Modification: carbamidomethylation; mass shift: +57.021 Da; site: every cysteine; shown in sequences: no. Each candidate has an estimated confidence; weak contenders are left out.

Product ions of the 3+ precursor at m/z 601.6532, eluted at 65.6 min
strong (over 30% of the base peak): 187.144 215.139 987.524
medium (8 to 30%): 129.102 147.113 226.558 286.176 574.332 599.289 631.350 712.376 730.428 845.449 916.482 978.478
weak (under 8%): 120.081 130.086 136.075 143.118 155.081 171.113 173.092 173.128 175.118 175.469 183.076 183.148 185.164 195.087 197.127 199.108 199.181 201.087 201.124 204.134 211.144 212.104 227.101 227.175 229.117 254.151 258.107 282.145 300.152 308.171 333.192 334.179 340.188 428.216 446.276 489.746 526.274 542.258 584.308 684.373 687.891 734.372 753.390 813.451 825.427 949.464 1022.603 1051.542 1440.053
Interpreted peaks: y1 +K (147.113), y2 +G (204.134), y9 (978.478), y9++ (489.746), b2 +GH (195.087), b3 +I (308.171), b5 +YQ (599.289), b5++ (300.152), b6 +L (712.376), b9 +LPE (1051.542), b9++ (526.274), y1-H2O (129.102), y1-NH3 (130.086), y7-H2O (734.372), imm F (120.081), imm Y (136.075)
Proposed peptide: GHIYQLLPESSNFIGK
Confidence: 50%
Other possibilities: GHIYQLIPESSNFIGK (confidence 50%)
These differ only by I and L, which have the same mass.
Precursor neutral mass: 1801.938 Da
Probably mixed in: TIAADGVGALWK (2+, m/z 601.33): b2 (215.139), b3 (286.176), y2 (333.192), y3 (446.276), y5 (574.332), y8 (845.449), y9 (916.482), y10 (987.524)

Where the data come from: Species: Fomitopsis pinicola. Digestion was done with trypsin. Instrument: Orbitrap Exploris 480.